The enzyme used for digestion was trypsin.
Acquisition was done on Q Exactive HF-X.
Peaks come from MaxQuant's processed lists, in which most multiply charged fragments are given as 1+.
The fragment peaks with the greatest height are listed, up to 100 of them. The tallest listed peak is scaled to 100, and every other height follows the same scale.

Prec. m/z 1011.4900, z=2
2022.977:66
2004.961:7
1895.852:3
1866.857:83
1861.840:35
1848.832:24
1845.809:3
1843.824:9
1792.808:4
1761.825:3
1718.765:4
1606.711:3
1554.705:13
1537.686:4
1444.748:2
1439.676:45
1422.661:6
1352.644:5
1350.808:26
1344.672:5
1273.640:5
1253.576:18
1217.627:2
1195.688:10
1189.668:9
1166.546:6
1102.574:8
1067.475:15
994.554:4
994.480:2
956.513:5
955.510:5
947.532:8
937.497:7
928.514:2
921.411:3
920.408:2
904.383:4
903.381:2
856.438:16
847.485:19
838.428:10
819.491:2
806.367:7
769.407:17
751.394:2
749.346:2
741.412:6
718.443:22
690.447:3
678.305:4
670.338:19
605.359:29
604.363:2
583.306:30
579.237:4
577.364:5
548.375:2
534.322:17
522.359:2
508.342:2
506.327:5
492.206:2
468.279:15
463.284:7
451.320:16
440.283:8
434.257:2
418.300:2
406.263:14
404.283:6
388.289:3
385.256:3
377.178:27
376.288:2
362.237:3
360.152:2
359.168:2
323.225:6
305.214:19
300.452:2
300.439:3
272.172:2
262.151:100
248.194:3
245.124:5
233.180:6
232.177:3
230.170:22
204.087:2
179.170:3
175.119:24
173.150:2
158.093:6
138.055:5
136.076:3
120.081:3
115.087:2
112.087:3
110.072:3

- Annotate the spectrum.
  y2 at 262.151 | y14 at 1439.676 | b2 at 583.306 | y3 at 377.178 | y1 at 175.119 | b3 at 670.338 | cleaved tag at 305.214 | y12 at 1253.576 | b4 at 769.407 | b5 at 856.438 | y10 at 1067.475 | b1 at 468.279 | y15 at 1554.705 | b5-H2O at 838.428 | a1 at 440.283 | b7 at 1102.574 | y8 at 806.367 | b6-H2O at 937.497 | y14-NH3 at 1422.661 | a4 at 741.412 | y11 at 1166.546 | y1-NH3 at 158.093 | b9 at 1273.640 | b6 isotope at 956.513 | b10 at 1344.672 | b6 at 955.510 | y2-NH3 at 245.124 | y13 at 1352.644 | y5 at 579.237 | y15-NH3 at 1537.686 | y6 at 678.305 | imm. R-NH3 at 112.087 | imm. F at 120.081 | imm. Y at 136.076 | y9-NH3 at 903.381 | y9 at 920.408 | y4 at 492.206 | y3-NH3 at 360.152 | b4-H2O at 751.394 | y7 at 749.346 | y3-H2O at 359.168

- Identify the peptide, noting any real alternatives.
  [+304.2071]-YDSVSVFNGAVSDDSR (99%)

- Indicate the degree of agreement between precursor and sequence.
  Calculated m/z: 1011.4904; error: -0.4 ppm.

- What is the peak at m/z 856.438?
  m/z 856.438 represents b5, namely the first 5 residues (YDSVS), charge 1+.